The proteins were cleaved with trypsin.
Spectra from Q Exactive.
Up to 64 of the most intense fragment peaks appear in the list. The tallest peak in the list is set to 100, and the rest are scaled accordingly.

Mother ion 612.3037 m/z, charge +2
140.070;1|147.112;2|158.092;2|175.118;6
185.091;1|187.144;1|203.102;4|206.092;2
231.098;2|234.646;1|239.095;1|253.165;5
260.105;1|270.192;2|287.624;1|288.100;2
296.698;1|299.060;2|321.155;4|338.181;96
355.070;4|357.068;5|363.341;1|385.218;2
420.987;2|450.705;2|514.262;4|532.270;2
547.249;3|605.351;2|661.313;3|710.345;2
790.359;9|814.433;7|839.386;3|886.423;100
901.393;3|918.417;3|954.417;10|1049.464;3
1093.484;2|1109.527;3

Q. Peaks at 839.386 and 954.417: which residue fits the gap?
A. A difference of 115.031 is observed; it matches aspartate (D), residue mass 115.027.

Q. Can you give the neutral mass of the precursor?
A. 1222.593 Da, which is the difference m/z − 1.00728 multiplied by 2.

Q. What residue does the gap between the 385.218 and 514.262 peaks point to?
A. Peak-to-peak difference 129.044; matches glutamate (E), residue mass 129.043.

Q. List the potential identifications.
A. IRDEVSADYR
Match confidence: 0.99

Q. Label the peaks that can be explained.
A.
y1 175.12
y2 338.18
y6 710.35
y7 839.39
y8 954.42
b2 270.19
b3 385.22
b4 514.26
b8 886.42
y1-NH3 158.09
y2-NH3 321.16
y9-NH3 1093.48
y9-NH3++ 547.25
b2-NH3 253.17
Apparently also in the isolation window: SSMQEEDLER (2+, m/z 612.26): y4 532.27, y5 661.31, y6 790.36, y7 918.42